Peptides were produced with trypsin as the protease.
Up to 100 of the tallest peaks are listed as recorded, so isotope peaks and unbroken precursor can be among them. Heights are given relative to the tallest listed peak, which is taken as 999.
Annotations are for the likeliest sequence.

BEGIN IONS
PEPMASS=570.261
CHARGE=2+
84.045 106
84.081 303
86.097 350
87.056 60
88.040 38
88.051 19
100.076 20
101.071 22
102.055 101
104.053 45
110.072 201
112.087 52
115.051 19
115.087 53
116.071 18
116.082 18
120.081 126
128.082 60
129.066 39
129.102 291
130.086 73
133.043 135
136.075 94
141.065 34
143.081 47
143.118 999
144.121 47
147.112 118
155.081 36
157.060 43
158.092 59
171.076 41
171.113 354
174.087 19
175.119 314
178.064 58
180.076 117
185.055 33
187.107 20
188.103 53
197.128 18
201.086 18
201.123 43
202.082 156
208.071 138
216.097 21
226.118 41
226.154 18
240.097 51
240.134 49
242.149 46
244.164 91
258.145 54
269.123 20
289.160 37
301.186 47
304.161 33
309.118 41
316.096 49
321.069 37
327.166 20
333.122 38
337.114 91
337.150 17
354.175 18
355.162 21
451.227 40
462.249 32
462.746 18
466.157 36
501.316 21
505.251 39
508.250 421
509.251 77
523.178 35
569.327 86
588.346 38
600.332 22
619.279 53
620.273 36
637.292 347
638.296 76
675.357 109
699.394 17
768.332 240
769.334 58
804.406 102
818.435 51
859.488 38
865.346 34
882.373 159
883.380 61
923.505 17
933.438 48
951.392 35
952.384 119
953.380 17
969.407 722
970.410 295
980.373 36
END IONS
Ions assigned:
175.12  y_1 +R
304.16  y_2 +E
451.23  y_3 +F
508.25  y_4 +G
637.29  y_5 +E
768.33  y_6 +M
882.37  y_7 +N
969.41  y_8 +S
171.11  b_2 +AV
258.15  b_3 +S
158.09  y_1-NH3
619.28  y_5-H2O
865.35  y_7-NH3
951.39  y_8-H2O
952.38  y_8-NH3
240.13  b_3-H2O
354.18  b_4-H2O
355.16  b_4-NH3
143.12  a_2
174.09  int SN-CO
187.11  int VS
202.08  int SN
333.12  int SNM
84.05  E-H2O immonium
87.06  N immonium
102.06  E immonium
104.05  M immonium
112.09  R-NH3 immonium
120.08  F immonium
144.12  a_2 iso1
509.25  y_4 iso1
638.30  y_5 iso1
769.33  y_6 iso1
883.38  y_7 iso1
953.38  y_8-NH3 iso1
970.41  y_8 iso1
Call: AVSNMEGFER (confidence 0.99)
PTMs: none
Formula: C47H74N14O17S
Intensity explained: 58%
Bonds covered: 8 of 9
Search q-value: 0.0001
Observed mass: 1138.507 Da
Residues the ladder does not order: A1-V2